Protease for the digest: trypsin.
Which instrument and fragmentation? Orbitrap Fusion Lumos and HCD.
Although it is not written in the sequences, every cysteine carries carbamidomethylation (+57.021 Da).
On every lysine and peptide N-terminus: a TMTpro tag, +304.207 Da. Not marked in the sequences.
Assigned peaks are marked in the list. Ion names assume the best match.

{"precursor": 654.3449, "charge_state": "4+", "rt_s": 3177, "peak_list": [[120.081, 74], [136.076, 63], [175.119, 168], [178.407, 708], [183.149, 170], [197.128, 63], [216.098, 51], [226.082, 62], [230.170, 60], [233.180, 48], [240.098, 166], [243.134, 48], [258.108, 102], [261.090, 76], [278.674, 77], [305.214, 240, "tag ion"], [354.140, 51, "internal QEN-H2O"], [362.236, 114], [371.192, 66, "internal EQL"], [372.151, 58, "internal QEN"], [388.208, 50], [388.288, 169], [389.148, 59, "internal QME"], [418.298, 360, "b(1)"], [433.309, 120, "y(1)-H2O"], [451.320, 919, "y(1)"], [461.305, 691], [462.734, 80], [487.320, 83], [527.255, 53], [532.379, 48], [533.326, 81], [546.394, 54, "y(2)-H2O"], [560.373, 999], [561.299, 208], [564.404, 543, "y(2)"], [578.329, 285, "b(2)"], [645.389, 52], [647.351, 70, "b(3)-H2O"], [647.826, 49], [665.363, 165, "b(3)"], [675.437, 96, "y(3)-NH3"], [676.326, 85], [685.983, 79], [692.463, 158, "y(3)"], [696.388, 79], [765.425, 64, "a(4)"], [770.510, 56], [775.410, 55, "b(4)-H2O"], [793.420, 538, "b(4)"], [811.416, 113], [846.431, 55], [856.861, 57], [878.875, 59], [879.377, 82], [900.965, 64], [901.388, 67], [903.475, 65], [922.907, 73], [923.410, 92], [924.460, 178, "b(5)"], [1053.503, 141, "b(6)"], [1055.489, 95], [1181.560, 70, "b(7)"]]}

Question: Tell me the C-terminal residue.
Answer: Lysine, symbol K.

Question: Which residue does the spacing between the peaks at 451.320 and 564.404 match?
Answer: Delta = 113.084; match: leucine or isoleucine (L/I) (residue mass 113.084).

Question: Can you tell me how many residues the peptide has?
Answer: 16 residues long.

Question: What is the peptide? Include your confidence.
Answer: LCSQMEQLEQENQQLK - confident

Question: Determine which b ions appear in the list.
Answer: b1, b2, b3, b4, b5, b6 and b7.